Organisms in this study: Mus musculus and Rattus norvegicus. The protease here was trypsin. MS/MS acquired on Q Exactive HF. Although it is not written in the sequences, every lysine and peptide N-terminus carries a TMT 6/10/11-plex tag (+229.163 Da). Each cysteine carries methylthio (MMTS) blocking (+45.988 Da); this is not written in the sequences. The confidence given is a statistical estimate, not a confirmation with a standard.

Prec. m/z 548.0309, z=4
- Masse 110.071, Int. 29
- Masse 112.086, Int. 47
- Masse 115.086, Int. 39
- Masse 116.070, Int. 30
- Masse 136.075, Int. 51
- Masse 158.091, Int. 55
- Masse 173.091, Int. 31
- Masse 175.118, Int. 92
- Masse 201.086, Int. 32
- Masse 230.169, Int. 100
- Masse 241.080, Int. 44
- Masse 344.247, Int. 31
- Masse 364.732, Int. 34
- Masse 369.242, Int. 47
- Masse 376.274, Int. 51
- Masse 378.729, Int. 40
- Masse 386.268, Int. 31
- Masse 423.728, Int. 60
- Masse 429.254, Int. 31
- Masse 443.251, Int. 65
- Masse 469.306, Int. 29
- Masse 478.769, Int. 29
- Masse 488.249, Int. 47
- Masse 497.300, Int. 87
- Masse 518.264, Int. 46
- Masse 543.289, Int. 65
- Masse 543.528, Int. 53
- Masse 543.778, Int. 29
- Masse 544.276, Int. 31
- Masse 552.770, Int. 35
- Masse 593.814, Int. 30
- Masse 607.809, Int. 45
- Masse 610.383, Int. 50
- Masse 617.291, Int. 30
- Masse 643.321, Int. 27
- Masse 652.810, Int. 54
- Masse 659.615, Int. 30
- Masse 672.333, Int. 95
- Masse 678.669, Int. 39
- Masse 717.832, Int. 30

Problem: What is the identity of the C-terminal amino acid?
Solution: Arginine, i.e. R.

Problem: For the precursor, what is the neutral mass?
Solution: 2188.094 Da, the result of (m/z minus 1.00728) times 4.

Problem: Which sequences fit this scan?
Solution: RQLEEAEEEATRANASR - confident

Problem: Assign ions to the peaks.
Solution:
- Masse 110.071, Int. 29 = unknown
- Masse 112.086, Int. 47 = imm. R-17
- Masse 115.086, Int. 39 = unknown
- Masse 116.070, Int. 30 = unknown
- Masse 136.075, Int. 51 = unknown
- Masse 158.091, Int. 55 = y1-17
- Masse 173.091, Int. 31 = internal AT
- Masse 175.118, Int. 92 = y1
- Masse 201.086, Int. 32 = internal EA
- Masse 230.169, Int. 100 = whole tag
- Masse 241.080, Int. 44 = unknown
- Masse 344.247, Int. 31 = unknown
- Masse 364.732, Int. 34 = unknown
- Masse 369.242, Int. 47 = unknown
- Masse 376.274, Int. 51 = unknown
- Masse 378.729, Int. 40 = b4^2+
- Masse 386.268, Int. 31 = b1
- Masse 423.728, Int. 60 = y8^2+
- Masse 429.254, Int. 31 = unknown
- Masse 443.251, Int. 65 = b5^2+
- Masse 469.306, Int. 29 = unknown
- Masse 478.769, Int. 29 = b6^2+
- Masse 488.249, Int. 47 = y9^2+
- Masse 497.300, Int. 87 = b2-17
- Masse 518.264, Int. 46 = y5
- Masse 543.289, Int. 65 = b7^2+
- Masse 543.528, Int. 53 = prec-18^4+
- Masse 543.778, Int. 29 = prec-17^4+
- Masse 544.276, Int. 31 = unknown
- Masse 552.770, Int. 35 = y10^2+
- Masse 593.814, Int. 30 = unknown
- Masse 607.809, Int. 45 = b8^2+
- Masse 610.383, Int. 50 = b3-17
- Masse 617.291, Int. 30 = y11^2+
- Masse 643.321, Int. 27 = b15^3+
- Masse 652.810, Int. 54 = y12^2+
- Masse 659.615, Int. 30 = unknown
- Masse 672.333, Int. 95 = b9^2+
- Masse 678.669, Int. 39 = unknown
- Masse 717.832, Int. 30 = unknown